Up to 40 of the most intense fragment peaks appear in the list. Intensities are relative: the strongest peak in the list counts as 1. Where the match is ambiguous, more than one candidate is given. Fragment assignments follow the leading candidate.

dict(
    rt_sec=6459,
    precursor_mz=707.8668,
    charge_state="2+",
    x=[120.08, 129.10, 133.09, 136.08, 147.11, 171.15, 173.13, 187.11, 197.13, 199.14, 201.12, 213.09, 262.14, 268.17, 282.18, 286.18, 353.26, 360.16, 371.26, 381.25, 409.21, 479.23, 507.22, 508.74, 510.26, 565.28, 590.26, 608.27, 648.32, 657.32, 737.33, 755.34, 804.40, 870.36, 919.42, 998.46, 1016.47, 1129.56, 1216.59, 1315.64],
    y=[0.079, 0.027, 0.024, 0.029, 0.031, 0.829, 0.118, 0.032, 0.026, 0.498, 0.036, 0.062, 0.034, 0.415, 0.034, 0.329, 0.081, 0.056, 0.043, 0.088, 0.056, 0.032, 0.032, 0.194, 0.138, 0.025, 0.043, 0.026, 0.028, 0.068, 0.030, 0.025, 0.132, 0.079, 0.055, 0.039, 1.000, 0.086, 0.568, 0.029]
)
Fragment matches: immonium F 120.08; y1-H2O 129.10; y1 147.11; a2 171.15; int(SL-CO) 173.13; int(VS) 187.11; b2 199.14; int(SL) 201.12; int(PD) 213.09; y2 262.14; b3-H2O 268.17; b3 286.18; int(PDF) 360.16; b4-H2O 381.25; y3 409.21; int(PDFF) 507.22; y8^2 508.74; y4 510.26; y9^2 565.28; int(PDFFT) 608.27; y5 657.32; int(PDFFTF) 755.34; y6 804.40; y7 919.42; y8-H2O 998.46; y8 1016.47; y9 1129.56; y10 1216.59
Peptide candidates: {"VVSLPDFFTFDK": "near certain, 99%"}
Modified residues: none
Formula: C69H99N13O19
Monoisotopic mass: 1413.7180 Da
Matched intensity: 91%
Backbone bonds with an ion: 10 of 11
Protein match: Transketolase 1 (TKL1, P23254)
Position in protein: 585-596

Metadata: The sample comes from Saccharomyces cerevisiae. Conditions of this sample: treatment: anti-FLAG pull-down (bait Xrn1-FLAG); extract: SDS-PAGE in-gel tryptic digest. The sample was digested using trypsin. How were the spectra acquired? On Q Exactive, using HCD.